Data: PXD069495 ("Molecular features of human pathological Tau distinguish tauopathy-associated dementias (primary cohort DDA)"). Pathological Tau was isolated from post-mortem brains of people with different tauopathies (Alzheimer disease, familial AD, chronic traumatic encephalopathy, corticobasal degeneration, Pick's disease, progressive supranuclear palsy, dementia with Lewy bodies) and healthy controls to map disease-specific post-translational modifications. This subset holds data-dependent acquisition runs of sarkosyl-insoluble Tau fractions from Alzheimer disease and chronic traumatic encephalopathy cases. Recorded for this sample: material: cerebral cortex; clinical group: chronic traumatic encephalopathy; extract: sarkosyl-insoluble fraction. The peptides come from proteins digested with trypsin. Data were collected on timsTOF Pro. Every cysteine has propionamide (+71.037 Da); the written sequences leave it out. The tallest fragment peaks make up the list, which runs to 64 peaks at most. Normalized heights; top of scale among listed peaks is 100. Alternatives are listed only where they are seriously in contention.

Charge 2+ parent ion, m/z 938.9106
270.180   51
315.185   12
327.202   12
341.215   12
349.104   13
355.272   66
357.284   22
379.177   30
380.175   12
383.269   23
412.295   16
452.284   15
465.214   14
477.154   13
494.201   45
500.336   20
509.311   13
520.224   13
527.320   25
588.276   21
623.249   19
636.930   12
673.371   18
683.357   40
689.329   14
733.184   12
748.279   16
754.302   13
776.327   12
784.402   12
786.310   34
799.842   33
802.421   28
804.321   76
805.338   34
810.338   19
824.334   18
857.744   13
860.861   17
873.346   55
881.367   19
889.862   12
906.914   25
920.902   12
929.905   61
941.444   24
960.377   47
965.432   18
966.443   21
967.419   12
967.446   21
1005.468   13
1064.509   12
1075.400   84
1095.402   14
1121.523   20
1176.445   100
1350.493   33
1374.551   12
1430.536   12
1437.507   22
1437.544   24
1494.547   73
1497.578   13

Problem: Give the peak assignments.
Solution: b3 (270.18) | a4 (355.27) | y3 (379.18) | b4 (383.27) | y4 (494.20) | b6-H2O (509.31) | b6 (527.32) | y5 (623.25) | b7-H2O (683.36) | b8-H2O (784.40) | y6 (786.31) | b8 (802.42) | y14++ (804.32) | y15++ (860.86) | y7 (873.35) | parent-CH4SO++ (906.91) | parent-H2O++ (929.91) | y8 (960.38) | y9 (1075.40) | y10 (1176.45) | y11 (1350.49) | y12 (1437.51) | y13 (1494.55)

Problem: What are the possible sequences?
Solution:
1. VGLIGSCTN(deam)SSYEDM(ox)GR, 99%